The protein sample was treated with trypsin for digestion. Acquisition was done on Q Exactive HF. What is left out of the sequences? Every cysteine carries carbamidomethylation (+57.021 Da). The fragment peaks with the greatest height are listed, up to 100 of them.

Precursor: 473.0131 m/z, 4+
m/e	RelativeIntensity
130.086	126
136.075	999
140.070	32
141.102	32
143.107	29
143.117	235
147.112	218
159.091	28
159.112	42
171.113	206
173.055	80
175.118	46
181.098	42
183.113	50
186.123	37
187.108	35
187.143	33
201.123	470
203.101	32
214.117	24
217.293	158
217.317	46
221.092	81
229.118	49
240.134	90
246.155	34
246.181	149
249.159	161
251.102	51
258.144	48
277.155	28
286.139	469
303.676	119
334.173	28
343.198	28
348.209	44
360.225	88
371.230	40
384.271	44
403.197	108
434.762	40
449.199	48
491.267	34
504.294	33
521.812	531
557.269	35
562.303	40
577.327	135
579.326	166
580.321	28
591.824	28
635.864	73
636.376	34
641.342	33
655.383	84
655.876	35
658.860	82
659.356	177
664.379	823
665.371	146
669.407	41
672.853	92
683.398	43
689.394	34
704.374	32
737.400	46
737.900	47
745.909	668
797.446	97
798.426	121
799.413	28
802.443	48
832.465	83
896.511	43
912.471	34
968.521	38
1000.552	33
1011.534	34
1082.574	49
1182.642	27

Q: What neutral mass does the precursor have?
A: 1888.023 Da, which is the difference m/z − 1.00728 multiplied by 4.

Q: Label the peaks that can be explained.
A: y1 (147.112) | y2 (246.181) | y3 (360.225) | y4 (491.267) | y5 (562.303) | y6 (659.356) | y9^2 (521.812) | y9^3 (348.209) | y10^2 (579.326) | y11^2 (635.864) | y13^2 (745.909) | y14^2 (802.443) | b2 (171.113) | b3 (286.139) | b12^2 (664.379) | y1-NH3 (130.086) | y3-NH3 (343.198) | y12-H2O^2 (655.383) | y12-NH3^2 (655.876) | y13-NH3^2 (737.400) | a2 (143.117) | a3 (258.144) | internal-GD (173.055) | internal-NV-CO (186.123) | internal-DL-CO (201.123) | internal-NV (214.117) | internal-YG (221.092) | internal-DL (229.118) | internal-LY-CO (249.159) | internal-LY (277.155) | internal-LYG (334.173) | internal-VRK (384.271) | internal-GDLY (449.199) | immonium Y (136.075) | y13-NH3^2 isotope (737.900)

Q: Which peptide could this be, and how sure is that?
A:
#1 LGDLYGLDVRKPAMNVK	confident, 99%

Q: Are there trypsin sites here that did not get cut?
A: After R10; 1 in total.

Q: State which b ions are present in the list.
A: b2, b3 and b12.